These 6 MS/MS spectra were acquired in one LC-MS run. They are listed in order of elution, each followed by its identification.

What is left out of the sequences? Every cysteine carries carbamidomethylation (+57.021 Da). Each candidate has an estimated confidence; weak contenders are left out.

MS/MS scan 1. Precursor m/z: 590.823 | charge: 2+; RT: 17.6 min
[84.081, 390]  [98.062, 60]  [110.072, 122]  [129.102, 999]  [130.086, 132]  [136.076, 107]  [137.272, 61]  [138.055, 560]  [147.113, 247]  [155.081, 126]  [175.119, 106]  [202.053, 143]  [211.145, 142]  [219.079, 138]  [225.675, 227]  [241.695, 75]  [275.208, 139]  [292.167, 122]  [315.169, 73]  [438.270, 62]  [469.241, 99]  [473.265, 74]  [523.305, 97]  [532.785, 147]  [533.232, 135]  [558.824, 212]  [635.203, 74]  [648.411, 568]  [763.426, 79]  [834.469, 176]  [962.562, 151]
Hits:
1. AM[Oxidation]KADPLYKK | 0.99
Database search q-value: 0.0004
Fragment ions:
ion	m/z
y1-H2O	129.10
y5	648.41
imm K-NH3	84.08
y1	147.11
parent-CH4SO^2+	558.82
y7	834.47
y8	962.56
y2	275.21
b2	219.08
b5	533.23
y1-NH3	130.09
b2-CH4SO	155.08
imm Y	136.08
b5-CH4SO	469.24
y6	763.43
y8-NH3^2+	473.27
y3	438.27

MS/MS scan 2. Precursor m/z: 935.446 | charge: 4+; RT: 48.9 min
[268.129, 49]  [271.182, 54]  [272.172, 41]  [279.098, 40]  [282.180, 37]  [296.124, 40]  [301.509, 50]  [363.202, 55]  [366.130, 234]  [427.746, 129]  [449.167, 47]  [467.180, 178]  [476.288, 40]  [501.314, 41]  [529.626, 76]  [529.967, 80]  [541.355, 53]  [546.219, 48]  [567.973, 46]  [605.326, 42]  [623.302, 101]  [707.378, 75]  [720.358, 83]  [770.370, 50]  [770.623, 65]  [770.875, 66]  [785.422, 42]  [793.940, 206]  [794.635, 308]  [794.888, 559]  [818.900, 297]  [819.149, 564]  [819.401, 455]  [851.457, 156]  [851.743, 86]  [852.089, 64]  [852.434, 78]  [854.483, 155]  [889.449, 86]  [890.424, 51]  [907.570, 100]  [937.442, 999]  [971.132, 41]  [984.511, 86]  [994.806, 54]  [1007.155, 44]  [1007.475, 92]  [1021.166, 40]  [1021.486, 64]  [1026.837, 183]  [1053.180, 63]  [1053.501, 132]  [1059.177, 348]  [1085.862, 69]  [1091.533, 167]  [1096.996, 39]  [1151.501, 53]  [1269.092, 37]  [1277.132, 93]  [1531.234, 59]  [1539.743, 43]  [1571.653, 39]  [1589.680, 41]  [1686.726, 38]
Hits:
1. SYDTPPPALEDGTEFSQSDDARYQTIPSELRPR | 0.90
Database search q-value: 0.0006
Fragment ions:
ion	m/z
y28^3+	1059.18
b3	366.13
y13^2+	793.94
y27^3+	1026.84
b4	467.18
y29^3+	1091.53
y14^2+	851.46
y7	854.48
b10-H2O	1053.50
y7^2+	427.75
int. PPALED	623.30
y22^2+	1277.13
y22^3+	851.74
y13^3+	529.63
y27-NH3^2+	1531.23
int. PPPA	363.20
y4^2+	271.18
y4	541.36
b5-H2O	546.22
b4-H2O	449.17
y14^3+	567.97
y27^2+	1539.74
int. PPPALE	605.33
y13-NH3^2+	785.42
y2	272.17
int. PPPAL	476.29
int. PAL	282.18

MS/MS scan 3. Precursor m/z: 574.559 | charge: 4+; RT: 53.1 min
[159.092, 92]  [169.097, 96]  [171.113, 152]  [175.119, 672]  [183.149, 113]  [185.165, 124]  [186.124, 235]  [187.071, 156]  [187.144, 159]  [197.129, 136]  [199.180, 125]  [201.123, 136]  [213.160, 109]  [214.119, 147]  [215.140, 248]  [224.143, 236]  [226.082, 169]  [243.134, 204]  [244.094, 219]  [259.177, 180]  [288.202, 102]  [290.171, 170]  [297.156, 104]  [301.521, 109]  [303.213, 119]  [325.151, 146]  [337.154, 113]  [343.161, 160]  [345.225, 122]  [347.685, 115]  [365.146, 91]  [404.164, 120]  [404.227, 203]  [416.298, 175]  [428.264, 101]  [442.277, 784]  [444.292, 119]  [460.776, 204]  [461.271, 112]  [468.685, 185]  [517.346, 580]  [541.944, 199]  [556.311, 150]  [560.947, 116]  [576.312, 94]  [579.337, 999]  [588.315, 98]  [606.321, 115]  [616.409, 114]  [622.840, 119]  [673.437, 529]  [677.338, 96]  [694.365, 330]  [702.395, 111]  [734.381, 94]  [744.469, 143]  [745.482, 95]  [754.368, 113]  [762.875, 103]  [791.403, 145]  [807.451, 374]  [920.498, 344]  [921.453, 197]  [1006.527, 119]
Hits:
1. SGGYKIGAGEIENVLLDHPAVR | 0.99
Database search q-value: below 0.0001 | Taxon: Streptomyces peucetius
Fragment ions:
ion	m/z
y5	579.34
y4	442.28
y1	175.12
y7	807.45
y6	694.37
y8^2+	460.78
y7^2+	404.23
y5^2+	290.17
int. ENV	343.16
int. ENV-H2O	325.15
b9	791.40
y3	345.23
y11-H2O^2+	622.84
y6^2+	347.69
b6	606.32
a4	337.15
b6-H2O	588.32
y6-NH3	677.34
b8	734.38
b4	365.15

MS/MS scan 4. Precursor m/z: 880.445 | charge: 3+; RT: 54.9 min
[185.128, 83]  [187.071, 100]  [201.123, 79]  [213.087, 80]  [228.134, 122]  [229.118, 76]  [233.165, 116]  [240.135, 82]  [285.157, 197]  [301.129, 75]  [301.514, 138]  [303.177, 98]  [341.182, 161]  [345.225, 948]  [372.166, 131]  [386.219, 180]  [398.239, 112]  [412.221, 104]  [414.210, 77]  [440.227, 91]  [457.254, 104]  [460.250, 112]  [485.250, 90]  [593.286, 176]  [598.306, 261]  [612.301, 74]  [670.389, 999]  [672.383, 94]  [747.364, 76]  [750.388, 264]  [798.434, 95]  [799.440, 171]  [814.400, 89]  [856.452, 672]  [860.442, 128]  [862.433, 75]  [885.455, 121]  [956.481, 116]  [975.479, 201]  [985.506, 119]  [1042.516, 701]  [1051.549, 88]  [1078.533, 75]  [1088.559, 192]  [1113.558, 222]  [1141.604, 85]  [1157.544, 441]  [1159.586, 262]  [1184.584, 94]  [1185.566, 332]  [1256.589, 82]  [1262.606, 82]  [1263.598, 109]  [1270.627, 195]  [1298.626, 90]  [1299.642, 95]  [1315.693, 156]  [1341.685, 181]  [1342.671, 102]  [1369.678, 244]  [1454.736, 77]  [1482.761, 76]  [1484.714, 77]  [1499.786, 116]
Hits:
1. LGGWAASARGEELALDGEGEPLDGLR | 0.99
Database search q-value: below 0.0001
Fragment ions:
ion	m/z
y6	670.39
y3	345.23
y10	1042.52
y8	856.45
y11	1157.54
b12	1185.57
b14	1369.68
y22^2+	1113.56
y12	1270.63
y13	1341.69
a4	386.22
b12^2+	593.29
y7	799.44
int. GGWA	372.17
b3	228.13
y9	985.51
y4	460.25
y25^2+	1263.60
a5	457.25
int. GE	187.07
b5	485.25
int. LA	185.13
int. LD-CO	201.12
y14	1454.74
b4	414.21
b15	1482.76
int. LD	229.12
int. GGW	301.13

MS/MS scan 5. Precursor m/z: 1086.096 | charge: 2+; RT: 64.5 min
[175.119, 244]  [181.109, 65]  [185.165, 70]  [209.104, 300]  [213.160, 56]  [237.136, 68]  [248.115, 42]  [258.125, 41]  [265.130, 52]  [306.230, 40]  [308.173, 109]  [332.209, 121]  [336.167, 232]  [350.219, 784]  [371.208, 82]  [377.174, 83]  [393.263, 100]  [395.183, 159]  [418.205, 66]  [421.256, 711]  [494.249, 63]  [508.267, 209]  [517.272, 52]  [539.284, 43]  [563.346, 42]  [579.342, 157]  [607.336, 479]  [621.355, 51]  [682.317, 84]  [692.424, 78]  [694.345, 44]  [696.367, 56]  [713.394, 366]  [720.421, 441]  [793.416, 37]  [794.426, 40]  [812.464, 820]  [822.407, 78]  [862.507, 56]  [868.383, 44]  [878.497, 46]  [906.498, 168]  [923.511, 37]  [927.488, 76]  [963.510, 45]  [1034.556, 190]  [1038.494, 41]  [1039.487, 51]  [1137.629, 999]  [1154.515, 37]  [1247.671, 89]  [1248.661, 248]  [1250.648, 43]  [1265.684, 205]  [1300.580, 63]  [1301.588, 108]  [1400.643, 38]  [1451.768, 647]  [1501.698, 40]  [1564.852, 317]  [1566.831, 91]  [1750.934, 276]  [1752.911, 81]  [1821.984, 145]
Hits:
1. IVHAWLWQPLDVPVVQDR | 0.99
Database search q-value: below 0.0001
Fragment ions:
ion	m/z
y10	1137.63
y7	812.46
b3	350.22
b4	421.26
y12	1451.77
b5	607.34
b6	720.42
y6	713.39
y13	1564.85
int. HA	209.10
y14	1750.93
y11-NH3	1248.66
y1	175.12
int. HAWL	508.27
y11	1265.68
b8	1034.56
b7	906.50
int. HAW	395.18
a5	579.34
y15	1821.98
b3-H2O	332.21
int. VHA	308.17
a4	393.26
y11-H2O	1247.67
int. AWL	371.21
a6	692.42
y8	927.49
a2	185.17
int. VH	237.14
y3	418.21
int. HA-CO	181.11
int. VHAW	494.25
b2	213.16
y6-NH3	696.37
y4	517.27
int. PVVQD	539.28
int. AW	258.13
Likely also present: IVAADAETVFDAVADYENTR, charge 2, m/z 1085.52; its peaks: y5 682.32, y7 868.38, y9 1038.49, y11 1300.58

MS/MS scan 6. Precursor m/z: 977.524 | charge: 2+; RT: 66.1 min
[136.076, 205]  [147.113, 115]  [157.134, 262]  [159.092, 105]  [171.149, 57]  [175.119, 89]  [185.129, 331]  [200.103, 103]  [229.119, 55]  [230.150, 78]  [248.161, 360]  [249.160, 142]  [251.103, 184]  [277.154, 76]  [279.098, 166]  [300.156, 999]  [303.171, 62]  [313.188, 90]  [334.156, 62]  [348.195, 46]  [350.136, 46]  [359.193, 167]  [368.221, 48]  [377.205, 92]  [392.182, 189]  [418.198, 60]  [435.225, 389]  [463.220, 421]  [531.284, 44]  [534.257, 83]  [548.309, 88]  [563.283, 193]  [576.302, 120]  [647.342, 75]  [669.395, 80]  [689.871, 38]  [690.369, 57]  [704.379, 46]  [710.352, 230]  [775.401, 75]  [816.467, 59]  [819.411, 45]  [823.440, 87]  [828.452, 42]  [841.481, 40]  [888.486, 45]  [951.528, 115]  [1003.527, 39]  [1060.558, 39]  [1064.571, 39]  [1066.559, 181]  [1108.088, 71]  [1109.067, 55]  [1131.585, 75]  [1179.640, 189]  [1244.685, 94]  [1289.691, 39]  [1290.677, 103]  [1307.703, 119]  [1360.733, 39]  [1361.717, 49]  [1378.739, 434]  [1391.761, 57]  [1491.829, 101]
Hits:
1. ALDYIAQIDKIFWETK | 0.99
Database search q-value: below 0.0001 | Taxon: Streptomyces peucetius
Fragment ions:
ion	m/z
b3	300.16
y11	1378.74
b4	463.22
a4	435.23
y2	248.16
b2	185.13
a2	157.13
y5	710.35
imm Y	136.08
y4	563.28
y9	1179.64
int. LDY	392.18
int. DY-CO	251.10
y8	1066.56
y3-H2O	359.19
int. DY	279.10
int. YI-CO	249.16
b5	576.30
y10	1307.70
y1	147.11
y7	951.53
imm W	159.09
y10-NH3	1290.68
int. AQ	200.10
y12	1491.83
b11	1244.69
y3	377.21
int. IAQ	313.19
a5	548.31
y6	823.44
y2-H2O	230.15
int. YI	277.15
b6	647.34
b7	775.40
int. FW	334.16
b12	1391.76
y11^2+ 13C	690.37
int. LD	229.12
y11-NH3	1361.72
int. YIA	348.20
b8	888.49
y11-H2O	1360.73
y10-H2O	1289.69
y11^2+	689.87

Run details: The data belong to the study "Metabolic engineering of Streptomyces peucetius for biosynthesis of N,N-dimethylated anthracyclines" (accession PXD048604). Taxon: Streptomyces peucetius subsp. caesius. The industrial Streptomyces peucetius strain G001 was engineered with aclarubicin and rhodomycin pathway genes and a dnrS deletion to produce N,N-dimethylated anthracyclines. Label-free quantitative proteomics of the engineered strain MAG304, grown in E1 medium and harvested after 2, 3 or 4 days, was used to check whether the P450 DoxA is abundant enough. The digesting enzyme was trypsin. The mass spectrometer used was Q Exactive HF, with HCD as the fragmentation method.